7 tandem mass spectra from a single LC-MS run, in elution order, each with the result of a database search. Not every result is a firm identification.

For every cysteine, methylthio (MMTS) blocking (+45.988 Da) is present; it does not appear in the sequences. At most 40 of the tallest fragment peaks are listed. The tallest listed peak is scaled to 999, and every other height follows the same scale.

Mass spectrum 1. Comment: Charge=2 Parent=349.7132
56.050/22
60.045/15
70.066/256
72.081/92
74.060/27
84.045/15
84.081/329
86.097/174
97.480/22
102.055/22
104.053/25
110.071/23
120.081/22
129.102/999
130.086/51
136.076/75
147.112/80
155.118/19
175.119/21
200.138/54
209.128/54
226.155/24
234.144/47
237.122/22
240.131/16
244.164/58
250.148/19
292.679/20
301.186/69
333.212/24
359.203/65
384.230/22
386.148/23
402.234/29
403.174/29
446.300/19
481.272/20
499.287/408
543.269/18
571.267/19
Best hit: NGVIPAK
Match probability: 35%
Next best: nothing close
What each peak is: 129.102 y1-H2O | 84.081 immonium K-NH3 | 70.066 immonium P | 86.097 immonium L/I | 72.081 immonium V | 147.112 y1 | 200.138 y2-H2O | 130.086 y1-NH3 | 384.230 b4 | 481.272 b5

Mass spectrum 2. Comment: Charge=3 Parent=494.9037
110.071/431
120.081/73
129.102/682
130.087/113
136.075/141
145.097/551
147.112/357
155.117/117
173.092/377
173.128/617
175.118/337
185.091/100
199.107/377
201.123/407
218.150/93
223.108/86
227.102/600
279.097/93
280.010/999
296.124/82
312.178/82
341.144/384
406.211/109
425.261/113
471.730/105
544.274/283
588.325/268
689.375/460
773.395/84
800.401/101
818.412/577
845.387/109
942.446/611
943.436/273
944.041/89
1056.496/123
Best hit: LSPENPSNTHMQK
Match probability: 90%
Next best: nothing close
What each peak is: 129.102 y1-H2O | 173.128 a2 | 942.446 y8 | 110.071 immonium H | 201.123 b2 | 341.144 internal-PEN | 147.112 y1 | 1056.496 y9 | 130.087 y1-NH3 | 406.211 y3 | 845.387 y7 | 471.730 y8²⁺
Probably mixed in: TAETYLHR/2 at m/z 495.75, with 173.092 b2 | 175.118 y1 | 312.178 y2 | 425.261 y3 | 588.325 y4 | 689.375 y5 | 818.412 y6

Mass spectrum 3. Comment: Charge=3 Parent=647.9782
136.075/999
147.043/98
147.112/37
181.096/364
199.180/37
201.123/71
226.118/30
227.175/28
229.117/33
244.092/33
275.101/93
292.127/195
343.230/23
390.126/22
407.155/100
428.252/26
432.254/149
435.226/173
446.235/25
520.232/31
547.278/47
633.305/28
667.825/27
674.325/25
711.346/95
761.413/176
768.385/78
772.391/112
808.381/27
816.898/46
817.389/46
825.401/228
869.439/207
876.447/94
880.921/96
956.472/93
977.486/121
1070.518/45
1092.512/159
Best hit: no confident match

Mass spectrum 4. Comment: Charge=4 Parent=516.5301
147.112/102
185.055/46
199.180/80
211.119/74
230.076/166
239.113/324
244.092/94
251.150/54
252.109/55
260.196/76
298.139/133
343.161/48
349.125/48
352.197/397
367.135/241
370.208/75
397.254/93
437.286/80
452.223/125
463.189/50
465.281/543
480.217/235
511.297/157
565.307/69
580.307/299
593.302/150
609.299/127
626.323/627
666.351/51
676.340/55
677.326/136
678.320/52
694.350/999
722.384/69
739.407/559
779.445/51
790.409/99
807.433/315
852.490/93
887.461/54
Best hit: LASRVDSVASRVQTAVTM[+15.9949]R
Match probability: 40%
Next best: nothing close
What each peak is: 694.350 y6 | 593.302 y5 | 677.326 y6-NH3 | 676.340 y6-H2O | 887.461 y16-H2O²⁺

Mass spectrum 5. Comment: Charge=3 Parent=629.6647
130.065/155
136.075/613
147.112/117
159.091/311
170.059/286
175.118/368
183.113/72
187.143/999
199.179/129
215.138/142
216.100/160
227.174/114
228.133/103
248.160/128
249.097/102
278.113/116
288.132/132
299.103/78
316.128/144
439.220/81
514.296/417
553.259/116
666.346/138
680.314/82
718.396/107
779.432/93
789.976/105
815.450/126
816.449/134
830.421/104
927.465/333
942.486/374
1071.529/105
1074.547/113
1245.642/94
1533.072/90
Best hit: LNQTLSGVFPPDKWER
Match probability: 85%
Next best: nothing close
What each peak is: 175.118 y1 | 927.465 y7 | 159.091 immonium W | 228.133 b2

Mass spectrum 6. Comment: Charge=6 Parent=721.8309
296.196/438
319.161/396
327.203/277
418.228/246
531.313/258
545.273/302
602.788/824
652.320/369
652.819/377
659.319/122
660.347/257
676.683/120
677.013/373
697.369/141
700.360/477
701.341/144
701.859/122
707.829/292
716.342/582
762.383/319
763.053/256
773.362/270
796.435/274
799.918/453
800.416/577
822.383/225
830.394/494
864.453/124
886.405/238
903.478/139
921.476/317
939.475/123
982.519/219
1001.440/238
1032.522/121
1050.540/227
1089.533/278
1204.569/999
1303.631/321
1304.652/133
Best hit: none found

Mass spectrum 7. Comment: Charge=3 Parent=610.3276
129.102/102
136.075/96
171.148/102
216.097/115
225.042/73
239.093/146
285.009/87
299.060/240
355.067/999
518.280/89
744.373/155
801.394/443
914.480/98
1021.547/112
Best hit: LTSWIVSQIGPEIEEK
Match probability: 90%
Next best: nothing close
What each peak is: 801.394 y7 | 744.373 y6 | 129.102 y1-H2O | 914.480 y8 | 518.280 y4

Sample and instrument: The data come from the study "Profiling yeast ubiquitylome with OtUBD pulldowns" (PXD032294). The sample under study is from Saccharomyces cerevisiae. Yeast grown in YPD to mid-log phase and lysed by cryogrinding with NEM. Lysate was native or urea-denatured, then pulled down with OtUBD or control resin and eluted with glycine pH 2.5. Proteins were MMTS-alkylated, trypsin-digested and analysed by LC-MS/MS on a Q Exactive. Digestion protease: trypsin. The instrument used was Q Exactive.